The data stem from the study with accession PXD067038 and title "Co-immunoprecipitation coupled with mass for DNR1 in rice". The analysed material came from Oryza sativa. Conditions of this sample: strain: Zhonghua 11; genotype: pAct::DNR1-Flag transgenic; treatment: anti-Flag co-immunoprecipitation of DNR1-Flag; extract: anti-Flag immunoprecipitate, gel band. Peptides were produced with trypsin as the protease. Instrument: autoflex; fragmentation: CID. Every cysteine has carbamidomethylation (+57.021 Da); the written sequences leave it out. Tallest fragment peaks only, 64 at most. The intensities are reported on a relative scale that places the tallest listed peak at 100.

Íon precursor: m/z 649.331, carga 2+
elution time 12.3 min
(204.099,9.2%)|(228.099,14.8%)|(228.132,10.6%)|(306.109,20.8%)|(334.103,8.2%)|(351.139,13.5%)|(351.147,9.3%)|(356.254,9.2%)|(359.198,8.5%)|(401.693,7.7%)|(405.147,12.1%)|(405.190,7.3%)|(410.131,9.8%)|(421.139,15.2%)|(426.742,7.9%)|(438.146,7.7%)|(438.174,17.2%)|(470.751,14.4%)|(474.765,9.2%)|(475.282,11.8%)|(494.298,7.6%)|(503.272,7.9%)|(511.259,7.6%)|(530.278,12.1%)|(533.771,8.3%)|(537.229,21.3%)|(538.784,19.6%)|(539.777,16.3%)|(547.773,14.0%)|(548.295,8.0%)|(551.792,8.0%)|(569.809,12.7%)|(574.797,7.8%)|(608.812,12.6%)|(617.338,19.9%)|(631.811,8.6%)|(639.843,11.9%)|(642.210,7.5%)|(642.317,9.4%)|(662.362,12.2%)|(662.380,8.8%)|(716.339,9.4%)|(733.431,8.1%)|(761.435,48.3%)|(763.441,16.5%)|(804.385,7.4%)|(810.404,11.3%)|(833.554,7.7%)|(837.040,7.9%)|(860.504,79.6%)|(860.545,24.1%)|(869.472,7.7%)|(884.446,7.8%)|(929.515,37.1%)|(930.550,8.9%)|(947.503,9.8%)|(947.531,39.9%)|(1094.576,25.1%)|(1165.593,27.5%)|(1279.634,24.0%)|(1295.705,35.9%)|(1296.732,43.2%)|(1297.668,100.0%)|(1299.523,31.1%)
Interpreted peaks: [(204.099, "y2"), (351.139, "y3"), (438.174, "y4"), (537.229, "y5"), (662.362, "b7"), (761.435, "b8"), (860.504, "b9"), (947.531, "b10"), (1094.576, "b11"), (1165.593, "b12"), (334.103, "y3-17"), (421.139, "y4-17"), (884.446, "y10-64"), (929.515, "b10-18"), (538.784, "b11-18^2+"), (617.338, "precursor-64^2+"), (1297.668, "precursor")]
Call: LVHTGPGVVSM[Oxidation]AN [0.99]
Modified residues: oxidation on M11 | Elemental formula: C55H92N16O18S | Explained intensity: 46% | Bonds covered: 6 of 12 | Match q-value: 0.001 | Protein match: Peptidyl-prolyl cis-trans isomerase (Os05g0103200, Q75M32) | Specificity: one end was not made by the enzyme